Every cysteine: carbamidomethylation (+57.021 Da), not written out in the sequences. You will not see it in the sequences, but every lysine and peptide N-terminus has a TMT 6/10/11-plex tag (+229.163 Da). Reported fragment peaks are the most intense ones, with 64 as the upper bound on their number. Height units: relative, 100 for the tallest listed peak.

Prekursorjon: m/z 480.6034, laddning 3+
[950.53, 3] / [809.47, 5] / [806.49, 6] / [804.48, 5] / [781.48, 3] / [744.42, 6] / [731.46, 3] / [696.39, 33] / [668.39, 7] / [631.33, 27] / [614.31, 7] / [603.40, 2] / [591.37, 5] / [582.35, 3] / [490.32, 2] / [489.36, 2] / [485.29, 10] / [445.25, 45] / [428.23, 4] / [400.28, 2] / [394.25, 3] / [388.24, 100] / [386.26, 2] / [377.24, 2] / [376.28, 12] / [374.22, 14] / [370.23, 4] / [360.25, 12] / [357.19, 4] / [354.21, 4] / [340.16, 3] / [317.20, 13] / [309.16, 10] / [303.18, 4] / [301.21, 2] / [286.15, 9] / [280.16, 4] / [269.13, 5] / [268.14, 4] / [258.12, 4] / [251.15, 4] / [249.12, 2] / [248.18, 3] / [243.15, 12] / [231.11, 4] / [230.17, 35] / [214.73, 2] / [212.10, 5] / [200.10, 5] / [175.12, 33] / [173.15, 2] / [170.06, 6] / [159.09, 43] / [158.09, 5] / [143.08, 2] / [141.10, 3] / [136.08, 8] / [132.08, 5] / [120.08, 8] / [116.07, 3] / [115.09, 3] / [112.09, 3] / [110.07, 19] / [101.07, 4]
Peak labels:
- 101.07: Imm-Q
- 112.09: Imm-R-NH3
- 115.09: int(AA-CO)
- 143.08: int(AA)
- 158.09: y1-NH3
- 159.09: Imm-W
- 175.12: y1
- 200.10: int(AQ)
- 212.10: int(PN)
- 230.17: intact tag
- 258.12: int(WA)
- 286.15: y2-NH3
- 303.18: y2
- 309.16: int(PPN)
- 317.20: b1
- 357.19: y3-NH3
- 360.25: a2
- 370.23: b2-H2O
- 374.22: y3
- 388.24: b2
- 428.23: y4-NH3
- 445.25: y4
- 485.29: b3
- 582.35: b4
- 614.31: y5-NH3
- 631.33: y5
- 668.39: a5
- 696.39: b5
- 744.42: y6
- 781.48: a6
- 809.47: b6
ID: SAPPNLWAAQR
Posterior probability: 0.99
PTMs: only the fixed ones; Molecular formula: C62[13C]4H103N18[15N]O17; Monoisotopic mass: 1438.7884 Da; Cleavages seen: 10 of 10; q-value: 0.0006; Protein match: Bcl2-associated agonist of cell death (BAD, Q92934); Protein positions: 99-109; Neutral mass: 1438.788 Da

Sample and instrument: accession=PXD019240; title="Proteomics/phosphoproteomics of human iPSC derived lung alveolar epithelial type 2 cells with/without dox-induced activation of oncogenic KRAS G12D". Sample organism: Homo sapiens. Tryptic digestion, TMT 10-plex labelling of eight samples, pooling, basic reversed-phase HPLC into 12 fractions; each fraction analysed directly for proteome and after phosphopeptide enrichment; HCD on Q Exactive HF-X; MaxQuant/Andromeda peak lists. Conditions of this sample: strain: iPSC line with NKX2-1 GFP and SFTPC tdTomato reporters; material: iPSC-derived alveolar epithelial type 2 cells; genotype: doxycycline-inducible KRAS G12D in AAVS1; extract: whole proteome; tmt mix: doxycycline vs vehicle. The peptides come from proteins digested with trypsin. Analysis was carried out on Q Exactive HF-X. Processing: isotope clusters collapsed and converted to charge 1; other peaks left as measured.